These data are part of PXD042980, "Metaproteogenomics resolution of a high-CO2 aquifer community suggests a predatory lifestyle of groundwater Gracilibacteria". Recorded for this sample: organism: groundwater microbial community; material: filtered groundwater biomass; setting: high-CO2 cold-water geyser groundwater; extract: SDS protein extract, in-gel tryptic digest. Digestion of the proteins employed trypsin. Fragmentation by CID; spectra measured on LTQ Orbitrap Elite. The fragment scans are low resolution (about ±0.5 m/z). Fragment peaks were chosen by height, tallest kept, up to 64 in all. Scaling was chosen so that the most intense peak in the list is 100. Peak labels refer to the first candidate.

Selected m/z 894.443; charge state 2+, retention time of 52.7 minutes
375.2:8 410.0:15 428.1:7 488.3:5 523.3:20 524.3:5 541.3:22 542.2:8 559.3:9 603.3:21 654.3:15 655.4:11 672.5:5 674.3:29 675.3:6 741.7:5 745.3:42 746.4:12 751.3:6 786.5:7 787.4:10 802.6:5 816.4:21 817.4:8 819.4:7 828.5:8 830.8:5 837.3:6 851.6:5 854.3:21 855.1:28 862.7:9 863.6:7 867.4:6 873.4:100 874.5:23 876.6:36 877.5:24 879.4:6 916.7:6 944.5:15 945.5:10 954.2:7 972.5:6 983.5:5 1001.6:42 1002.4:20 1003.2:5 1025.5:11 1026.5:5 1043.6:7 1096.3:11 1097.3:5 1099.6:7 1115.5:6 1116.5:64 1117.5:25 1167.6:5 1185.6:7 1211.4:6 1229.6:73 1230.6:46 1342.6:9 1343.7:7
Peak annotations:
m/z 375.2: y3 +EAR
m/z 488.3: y4 +I
m/z 603.3: y5 +D
m/z 674.3: y6 +A
m/z 745.3: y7 +A
m/z 816.4: y8 +A
m/z 873.4: y9 +G
m/z 944.5: y10 +A
m/z 1001.6: y11 +G
m/z 1116.5: y12 +D
m/z 1229.6: y13 +I
m/z 1342.6: y14 +I
m/z 559.3: b5
m/z 672.5: b6 +I
m/z 787.4: b7 +D
m/z 972.5: b10 +GAG
m/z 1043.6: b11 +A
m/z 1185.6: b13 +AA
m/z 983.5: y11-H2O
m/z 428.1: b4-H2O
m/z 541.3: b5-H2O
m/z 654.3: b6-H2O
m/z 1025.5: b11-H2O
m/z 1167.6: b13-H2O
m/z 675.3: y6 iso1
m/z 746.4: y7 iso1
m/z 817.4: y8 iso1
m/z 874.5: y9 iso1
m/z 945.5: y10 iso1
m/z 1002.4: y11 iso1
m/z 1117.5: y12 iso1
m/z 1230.6: y13 iso1
m/z 1343.7: y14 iso1
Matches:
1. ENTTIIDGAGAAADIEAR: very strong
PTMs: none
Monoisotopic mass: 1786.8697 Da
Order not fixed by the main ion series: E1-T4, E16-R18